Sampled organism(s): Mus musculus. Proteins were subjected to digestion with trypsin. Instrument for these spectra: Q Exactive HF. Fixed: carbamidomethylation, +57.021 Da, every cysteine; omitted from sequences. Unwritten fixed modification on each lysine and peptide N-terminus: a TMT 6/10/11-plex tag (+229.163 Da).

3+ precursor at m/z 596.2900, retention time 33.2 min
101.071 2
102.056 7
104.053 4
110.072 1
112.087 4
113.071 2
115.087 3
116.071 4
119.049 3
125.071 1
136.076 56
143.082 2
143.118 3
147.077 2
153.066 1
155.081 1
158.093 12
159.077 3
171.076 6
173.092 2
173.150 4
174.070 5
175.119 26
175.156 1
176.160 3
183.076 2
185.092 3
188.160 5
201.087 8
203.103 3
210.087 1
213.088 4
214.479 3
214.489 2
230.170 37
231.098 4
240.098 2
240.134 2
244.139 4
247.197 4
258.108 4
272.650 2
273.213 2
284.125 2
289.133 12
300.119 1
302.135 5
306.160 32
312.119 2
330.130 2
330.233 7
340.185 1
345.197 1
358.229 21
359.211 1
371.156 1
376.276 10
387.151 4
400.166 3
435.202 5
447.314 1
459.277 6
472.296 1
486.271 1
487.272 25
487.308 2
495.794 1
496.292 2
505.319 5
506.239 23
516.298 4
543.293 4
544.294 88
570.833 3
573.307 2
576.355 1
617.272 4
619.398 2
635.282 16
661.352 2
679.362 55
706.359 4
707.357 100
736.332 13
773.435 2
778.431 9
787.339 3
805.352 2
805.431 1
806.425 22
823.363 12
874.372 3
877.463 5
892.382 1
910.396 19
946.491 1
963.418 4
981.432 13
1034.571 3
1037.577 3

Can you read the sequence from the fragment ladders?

The uncharged mass of the precursor at m/z 596.2900 (3+) is 1785.848 Da.

The y series is read from the C-terminus and starts from water plus a proton (19.018):
y1 175.119: +156.101 = R
y2 306.160: +131.041 = M
y3 435.202: +129.042 = E
y4 506.239: +71.037 = A
y5 635.282: +129.043 = E
y6 736.332: +101.050 = T
y7 823.363: +87.031 = S
y8 910.396: +87.033 = S
y9 981.432: +71.036 = A
Mass difference, last y ion to MH+: 805.42 = residues not identified by this step

The b ions, taken from the N-terminus, build up from a proton (1.007):
b1 358.229: +357.222 = Q with the terminal +229.16
b2 487.272: +129.043 = E
b3 544.294: +57.022 = G
b4 707.357: +163.063 = Y
b5 806.425: +99.068 = V
b6 877.463: +71.038 = A

This spectrum was matched to QEGYVASSTEAEMR, which has a computed mass of 1785.841 Da.

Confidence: 99%
Peak labels:
101.07	Imm-Q
102.06	Imm-E
104.05	Imm-M
112.09	Imm-R-NH3
136.08	Imm-Y
158.09	y1-NH3
159.08	AS internal
173.09	EA-CO internal
175.12	y1
183.08	EA-H2O internal
201.09	EA internal
203.10	TE-CO internal
213.09	TE-H2O internal
230.17	cleaved tag
231.10	TE internal
284.13	TEA-H2O internal
289.13	y2-NH3
302.14	TEA internal
306.16	y2
312.12	EAE-H2O internal
330.13	EAE internal
330.23	a1
358.23	b1
435.20	y3
459.28	a2
487.27	b2
506.24	y4
516.30	a3
544.29	b3
617.27	y5-H2O
635.28	y5
679.36	a4
707.36	b4
736.33	y6
778.43	a5
805.35	y7-H2O
806.43	b5
823.36	y7
877.46	b6
892.38	y8-H2O
910.40	y8
946.49	b7-H2O
963.42	y9-H2O
981.43	y9